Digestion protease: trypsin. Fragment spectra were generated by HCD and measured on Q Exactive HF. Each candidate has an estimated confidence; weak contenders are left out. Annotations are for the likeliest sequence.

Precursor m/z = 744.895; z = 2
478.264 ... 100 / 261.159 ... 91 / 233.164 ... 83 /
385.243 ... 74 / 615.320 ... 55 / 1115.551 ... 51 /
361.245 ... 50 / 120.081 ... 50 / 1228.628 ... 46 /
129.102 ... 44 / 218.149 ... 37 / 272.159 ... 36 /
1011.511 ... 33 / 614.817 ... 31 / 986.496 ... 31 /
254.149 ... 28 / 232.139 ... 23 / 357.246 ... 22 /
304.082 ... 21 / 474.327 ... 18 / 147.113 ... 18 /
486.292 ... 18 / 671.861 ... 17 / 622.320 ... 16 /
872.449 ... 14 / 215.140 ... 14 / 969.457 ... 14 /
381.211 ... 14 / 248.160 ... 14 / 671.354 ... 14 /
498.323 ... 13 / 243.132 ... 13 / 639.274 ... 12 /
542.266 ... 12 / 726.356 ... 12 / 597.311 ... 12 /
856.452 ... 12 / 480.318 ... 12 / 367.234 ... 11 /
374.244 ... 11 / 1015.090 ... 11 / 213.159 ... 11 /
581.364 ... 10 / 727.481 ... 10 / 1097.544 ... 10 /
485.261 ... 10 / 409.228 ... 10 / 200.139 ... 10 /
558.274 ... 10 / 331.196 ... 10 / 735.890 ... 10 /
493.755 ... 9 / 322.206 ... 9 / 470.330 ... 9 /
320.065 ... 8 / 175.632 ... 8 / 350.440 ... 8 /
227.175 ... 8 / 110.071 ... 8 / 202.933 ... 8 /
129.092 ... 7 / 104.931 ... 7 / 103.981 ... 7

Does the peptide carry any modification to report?
Modifications to report: none.

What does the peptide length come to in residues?
The peptide has 12 residues.

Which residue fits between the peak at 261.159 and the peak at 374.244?
Spacing 113.085 -> leucine or isoleucine (L/I), residue mass 113.084.

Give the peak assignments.
| m/z | ion |
|---|---|
| 147.113 | y1 +K |
| 218.149 | y2 +A |
| 381.211 | y3 +Y |
| 478.264 | y4 +P |
| 615.320 | y5 +H |
| 872.449 | y7 +KE |
| 986.496 | y8 +N |
| 493.755 | y8^2 |
| 1115.551 | y9 +E |
| 558.274 | y9^2 |
| 1228.628 | y10 +I |
| 614.817 | y10^2 |
| 671.354 | y11^2 +L |
| 261.159 | b2 +FL |
| 374.244 | b3 +I |
| 1011.511 | b8 |
| 129.102 | y1-H2O |
| 200.139 | y2-H2O |
| 726.356 | y6-H2O |
| 1097.544 | y9-H2O |
| 856.452 | b7-H2O |
| 233.164 | a2 |
| 735.890 | parent-H2O^2 |
| 215.140 | IE-CO internal |
| 227.175 | LI internal |
| 243.132 | IE internal |
| 110.071 | H immonium |
| 120.081 | F immonium |
| 671.861 | y11^2 isotope |

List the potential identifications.
FLIENKEHPYAK (almost certain)

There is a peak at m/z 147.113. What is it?
The peak at m/z 147.113 is the ion y1, which here means the last residue (K), charge 1+.